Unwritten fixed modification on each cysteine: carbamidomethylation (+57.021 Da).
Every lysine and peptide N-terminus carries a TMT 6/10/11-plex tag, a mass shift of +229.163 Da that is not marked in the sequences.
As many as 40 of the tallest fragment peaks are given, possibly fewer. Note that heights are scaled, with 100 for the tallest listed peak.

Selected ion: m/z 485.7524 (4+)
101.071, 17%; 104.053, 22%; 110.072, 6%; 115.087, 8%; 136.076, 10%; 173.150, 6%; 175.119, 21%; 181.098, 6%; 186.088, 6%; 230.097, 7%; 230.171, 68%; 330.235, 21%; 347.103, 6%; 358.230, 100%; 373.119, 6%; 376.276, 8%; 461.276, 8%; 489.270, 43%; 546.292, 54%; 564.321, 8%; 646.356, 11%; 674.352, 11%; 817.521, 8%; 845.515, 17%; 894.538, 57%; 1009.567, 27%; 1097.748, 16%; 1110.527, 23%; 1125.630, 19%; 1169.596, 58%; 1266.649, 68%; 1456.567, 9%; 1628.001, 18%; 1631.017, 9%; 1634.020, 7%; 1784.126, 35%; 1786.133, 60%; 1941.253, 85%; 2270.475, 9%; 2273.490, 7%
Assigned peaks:
175.119 → y1
894.538 → y5
1009.567 → y6
1169.596 → y7
1266.649 → y8
358.230 → b1
489.270 → b2
546.292 → b3
674.352 → b4
330.235 → a1
461.276 → a2
646.356 → a4
186.088 → int(GQ)
347.103 → int(CDA)
373.119 → int(PCD)
101.071 → immonium Q
104.053 → immonium M
136.076 → immonium Y
230.171 → tag ion
Ranking:
#1 QMGQPCDAYQKR | 99%
Molecular formula: C76[13C]8H136N22[15N]2O24S2; Theoretical neutral mass: 1938.9810 Da; Intensity explained: 62%; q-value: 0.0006; From protein: Desmoplakin (DSP, P15924); Observed mass: 1938.980 Da; Stretches of unproven order: A8-K11

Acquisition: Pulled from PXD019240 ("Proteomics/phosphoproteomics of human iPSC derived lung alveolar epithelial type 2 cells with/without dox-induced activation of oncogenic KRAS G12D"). Sample source (organism): Homo sapiens. Recorded for this sample: strain: iPSC line with NKX2-1 GFP and SFTPC tdTomato reporters; material: iPSC-derived alveolar epithelial type 2 cells; genotype: doxycycline-inducible KRAS G12D in AAVS1; extract: whole proteome; tmt mix: doxycycline vs vehicle. Enzyme used for proteolysis: trypsin. Recorded on Q Exactive HF-X. Note that fragments of known charge are reported as if singly charged.